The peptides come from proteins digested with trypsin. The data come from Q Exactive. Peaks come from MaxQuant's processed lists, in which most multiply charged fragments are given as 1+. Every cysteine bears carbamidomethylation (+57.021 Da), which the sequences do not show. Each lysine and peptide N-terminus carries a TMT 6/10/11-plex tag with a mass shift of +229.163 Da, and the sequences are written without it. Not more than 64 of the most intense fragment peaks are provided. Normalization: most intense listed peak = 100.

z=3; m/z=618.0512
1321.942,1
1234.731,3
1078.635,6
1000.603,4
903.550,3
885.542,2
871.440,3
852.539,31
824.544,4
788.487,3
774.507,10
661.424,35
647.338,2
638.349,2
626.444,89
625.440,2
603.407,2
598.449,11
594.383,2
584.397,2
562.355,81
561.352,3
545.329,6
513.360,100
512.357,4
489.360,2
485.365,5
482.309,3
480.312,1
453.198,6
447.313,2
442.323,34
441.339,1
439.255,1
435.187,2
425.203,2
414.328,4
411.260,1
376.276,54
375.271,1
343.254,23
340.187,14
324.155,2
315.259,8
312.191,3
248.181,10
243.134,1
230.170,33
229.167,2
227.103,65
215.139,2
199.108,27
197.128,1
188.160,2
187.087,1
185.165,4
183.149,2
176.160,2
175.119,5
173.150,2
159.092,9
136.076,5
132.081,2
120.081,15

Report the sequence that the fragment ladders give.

Precursor: m/z 618.0512; charge: 3+; neutral mass: 1851.132 Da.

y ions read from the C-terminal end; the starting point is water plus a proton (19.018):
y1 376.276: +357.258 = K(+229.16)
y2 562.355: +186.079 = W
y3 661.424: +99.069 = V
y4 774.507: +113.083 = L/I
y5 903.550: +129.043 = E
y6 1000.603: +97.053 = P
Delta mass, final y ion to intact peptide (MH+): 851.54 = a gap, not read here

b series, N-terminal end first, starting from the mass of a proton (1.007):
b1 343.254: +342.247 = L/I with the terminal +229.16
b2 442.323: +99.069 = V
b3 513.360: +71.037 = A
b4 626.444: +113.084 = L/I
b6 852.539: +226.095 = perhaps E + P (order unknown)
b8 1078.635: +226.096 = perhaps E + P (order unknown)

Result: LVAL[gap 226.095]PELVWK, incomplete where a mass is shown. L stands for leucine or isoleucine, which have the same mass.

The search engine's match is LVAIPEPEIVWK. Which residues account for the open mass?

226.095 = PE (calculated 226.095)
The whole peptide comes to 1851.128 Da, against 1851.132 measured.

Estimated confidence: high
Fragment assignments: 513.360 [b3], 626.444 [b4], 562.355 [y2], 227.103 [internal PE], 376.276 [y1], 661.424 [y3], 442.323 [b2], 230.170 [whole tag], 852.539 [b6], 199.108 [internal PE-CO], 343.254 [b1], 340.187 [internal IPE], 598.449 [a4], 774.507 [y4], 159.092 [imm. W], 315.259 [a1], 453.198 [internal PEPE], 1078.635 [b8], 545.329 [y2-NH3], 485.365 [a3], 824.544 [a6], 414.328 [a2], 1000.603 [y6], 903.550 [y5], 885.542 [y5-H2O], 324.155 [internal PEP], 215.139 [internal EI-CO], 439.255 [internal PEIV], 243.134 [internal EI]